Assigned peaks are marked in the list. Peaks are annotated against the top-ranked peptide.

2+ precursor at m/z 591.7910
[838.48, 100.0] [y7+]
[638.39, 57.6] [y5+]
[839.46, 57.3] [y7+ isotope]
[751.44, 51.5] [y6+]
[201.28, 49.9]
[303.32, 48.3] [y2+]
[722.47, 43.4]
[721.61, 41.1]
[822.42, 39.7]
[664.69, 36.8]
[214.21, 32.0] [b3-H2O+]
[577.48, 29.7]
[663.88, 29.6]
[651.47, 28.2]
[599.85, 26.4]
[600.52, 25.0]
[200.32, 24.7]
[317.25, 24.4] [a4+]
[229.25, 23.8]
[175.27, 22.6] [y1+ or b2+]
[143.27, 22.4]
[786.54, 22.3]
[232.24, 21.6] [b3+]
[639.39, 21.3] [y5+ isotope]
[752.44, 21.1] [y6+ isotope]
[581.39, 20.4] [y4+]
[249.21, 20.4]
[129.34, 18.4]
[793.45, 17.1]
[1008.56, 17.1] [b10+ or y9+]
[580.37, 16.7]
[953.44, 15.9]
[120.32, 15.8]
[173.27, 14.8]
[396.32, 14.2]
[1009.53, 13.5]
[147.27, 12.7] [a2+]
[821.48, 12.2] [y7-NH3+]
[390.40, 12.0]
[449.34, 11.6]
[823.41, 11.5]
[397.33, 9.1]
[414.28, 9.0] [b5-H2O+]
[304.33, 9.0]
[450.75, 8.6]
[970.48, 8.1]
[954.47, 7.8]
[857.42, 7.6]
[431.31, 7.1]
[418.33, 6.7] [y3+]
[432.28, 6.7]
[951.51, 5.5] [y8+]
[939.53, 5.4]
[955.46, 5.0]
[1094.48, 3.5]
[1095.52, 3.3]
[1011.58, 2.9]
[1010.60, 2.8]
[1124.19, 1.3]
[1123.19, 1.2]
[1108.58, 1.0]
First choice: SSGISLGYDQR (confidence 0.99)
PTMs: none
Elemental formula: C49H79N15O19
Monoisotopic mass: 1181.5677 Da
Error: -0.2 ppm
Share of listed intensity explained: 43%
Cleavages seen: 7 of 10
Protein: Wilms tumor protein 1-interacting protein (Wtip, Q7TQJ8)
Location: 86-96
Taxon: Mus musculus
Measured neutral mass: 1181.567 Da
Stretches of unproven order: S1-G3, Q10-R11

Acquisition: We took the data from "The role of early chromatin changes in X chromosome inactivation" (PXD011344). The sample material stems from Mus musculus. Experimental condition: strain: TX1072 female embryonic stem cell line or derived clone; material: embryonic stem cell nuclear extract; extract: anti-FLAG immunoprecipitation, on-bead digest. Enzyme: trypsin. The instrument was Orbitrap Fusion, and the fragmentation method was HCD. MS2 resolution: low (0.5 m/z tolerance).